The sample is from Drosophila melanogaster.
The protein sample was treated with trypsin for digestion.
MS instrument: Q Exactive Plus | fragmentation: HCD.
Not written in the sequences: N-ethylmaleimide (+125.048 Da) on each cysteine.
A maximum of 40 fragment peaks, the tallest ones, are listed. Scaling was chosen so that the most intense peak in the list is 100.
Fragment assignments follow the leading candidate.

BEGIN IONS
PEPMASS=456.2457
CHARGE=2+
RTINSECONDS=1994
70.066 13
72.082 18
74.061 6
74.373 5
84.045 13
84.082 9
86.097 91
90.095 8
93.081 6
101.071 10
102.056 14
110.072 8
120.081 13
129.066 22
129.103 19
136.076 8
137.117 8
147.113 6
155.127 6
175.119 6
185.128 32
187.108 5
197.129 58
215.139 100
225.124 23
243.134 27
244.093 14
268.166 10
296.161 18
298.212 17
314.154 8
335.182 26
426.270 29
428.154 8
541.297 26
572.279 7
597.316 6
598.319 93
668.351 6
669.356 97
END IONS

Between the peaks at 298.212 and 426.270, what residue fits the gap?
The peaks are 128.058 apart, matching glutamine (Q) with residue mass 128.059.

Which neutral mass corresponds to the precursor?
Taking the proton mass 1.00728 off the m/z and then multiplying by 2 gives 910.477 Da.

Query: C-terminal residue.
Residue: arginine (R).

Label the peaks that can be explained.
y1 +R[Label:13C(6)15N(4)]: 185.128
y2 +L: 298.212
y3 +Q: 426.270
y4 +D: 541.297
y5 +G: 598.319
y6 +A: 669.356
y6++: 335.182
b2 +EL: 243.134
b2-H2O: 225.124
b3-H2O: 296.161
a1: 102.056
a2: 215.139
int. AG: 129.066
int. DQ: 244.093
imm. E-H2O: 84.045
imm. L/I: 86.097
imm. Q: 101.071

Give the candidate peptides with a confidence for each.
ELAGDQLR[Label:13C(6)15N(4)]
Probability correct: 99%

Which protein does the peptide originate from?
Protein misato (mst, O01939), residues 431 to 438.

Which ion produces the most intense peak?
m/z 215.139 represents a2, namely the first 2 residues (EL), charge 1+, minus CO.

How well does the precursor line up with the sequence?
Calculated m/z 456.2447 implies an error of +2.3 ppm.